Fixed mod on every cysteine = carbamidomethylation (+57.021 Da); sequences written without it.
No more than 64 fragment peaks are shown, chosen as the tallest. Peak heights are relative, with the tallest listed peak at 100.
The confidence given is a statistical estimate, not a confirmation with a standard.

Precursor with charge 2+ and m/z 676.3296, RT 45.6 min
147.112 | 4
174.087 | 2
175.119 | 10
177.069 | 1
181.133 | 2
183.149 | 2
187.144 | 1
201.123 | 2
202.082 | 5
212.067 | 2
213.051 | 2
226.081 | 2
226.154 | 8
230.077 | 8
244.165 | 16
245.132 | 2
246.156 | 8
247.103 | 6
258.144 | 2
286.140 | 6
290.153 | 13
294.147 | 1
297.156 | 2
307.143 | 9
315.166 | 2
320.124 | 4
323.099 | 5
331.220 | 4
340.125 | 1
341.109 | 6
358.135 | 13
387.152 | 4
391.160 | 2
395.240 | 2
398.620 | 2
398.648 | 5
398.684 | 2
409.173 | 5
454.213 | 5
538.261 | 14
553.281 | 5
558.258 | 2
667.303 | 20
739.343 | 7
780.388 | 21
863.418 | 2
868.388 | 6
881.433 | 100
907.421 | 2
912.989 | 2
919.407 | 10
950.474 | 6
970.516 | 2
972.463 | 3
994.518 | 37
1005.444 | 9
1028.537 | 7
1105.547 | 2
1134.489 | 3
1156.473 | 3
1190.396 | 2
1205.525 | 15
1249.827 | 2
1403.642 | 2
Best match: DNQITIEYEAR (99%)
PTMs: none | Chemical formula: C57H90N16O22 | Mass error: +2.3 ppm | Bond coverage: 8 of 10 | Species: Schistosoma mansoni | Measured neutral mass: 1350.645 Da
Peak identities:
175.119,y1
246.156,y2
538.261,y4
667.303,y5
780.388,y6
881.433,y7
994.518,y8
230.077,b2
358.135,b3
863.418,y7-H2O
1105.547,y9-NH3
553.281,y9-NH3++
212.067,b2-H2O
213.051,b2-NH3
340.125,b3-H2O
341.109,b3-NH3
202.082,a2

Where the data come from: Sample organism: Schistosoma mansoni. Sample conditions: material: esophageal fragment of adult worm; time: adult, 45 days after mouse infection. Digestion was done with trypsin. The peptides were measured on Q Exactive HF.